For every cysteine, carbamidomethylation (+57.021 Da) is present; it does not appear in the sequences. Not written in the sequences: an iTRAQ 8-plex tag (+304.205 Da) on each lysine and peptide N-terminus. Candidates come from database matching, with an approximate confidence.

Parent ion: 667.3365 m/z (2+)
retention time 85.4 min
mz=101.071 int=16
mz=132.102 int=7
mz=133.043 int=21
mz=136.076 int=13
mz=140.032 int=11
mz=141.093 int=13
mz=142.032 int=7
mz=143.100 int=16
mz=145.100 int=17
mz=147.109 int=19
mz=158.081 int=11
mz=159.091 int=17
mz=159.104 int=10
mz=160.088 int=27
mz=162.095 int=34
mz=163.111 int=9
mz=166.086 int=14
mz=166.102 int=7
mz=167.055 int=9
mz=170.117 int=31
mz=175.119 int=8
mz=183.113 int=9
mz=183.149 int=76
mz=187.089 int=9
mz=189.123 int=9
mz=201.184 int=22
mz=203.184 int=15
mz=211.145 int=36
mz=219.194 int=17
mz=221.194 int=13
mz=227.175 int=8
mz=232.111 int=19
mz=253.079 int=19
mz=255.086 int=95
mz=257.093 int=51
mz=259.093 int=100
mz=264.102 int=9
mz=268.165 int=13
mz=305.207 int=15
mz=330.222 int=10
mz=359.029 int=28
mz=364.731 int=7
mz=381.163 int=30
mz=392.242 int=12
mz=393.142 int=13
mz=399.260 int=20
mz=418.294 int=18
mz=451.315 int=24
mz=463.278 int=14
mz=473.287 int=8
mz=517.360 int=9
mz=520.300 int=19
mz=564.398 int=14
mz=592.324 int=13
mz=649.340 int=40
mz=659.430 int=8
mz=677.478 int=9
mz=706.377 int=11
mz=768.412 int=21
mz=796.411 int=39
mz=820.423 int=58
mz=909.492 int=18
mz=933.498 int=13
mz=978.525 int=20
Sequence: TGEGFLCVF (favoured, 80%); alternatively something unlisted (outside chance, 20%)
Observed mass: 1332.658 Da
Assigned peaks: 133.043 imm(C(cam)) | 166.086 y1 | 463.278 b2 | 592.324 b3 | 649.340 b4 | 768.412 a5 | 796.411 b5 | 909.492 b6

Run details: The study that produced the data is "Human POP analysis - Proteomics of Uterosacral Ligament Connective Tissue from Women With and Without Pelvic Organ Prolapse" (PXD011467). Sample species: Homo sapiens. The proteins were cleaved with trypsin. Spectra were acquired on Q Exactive.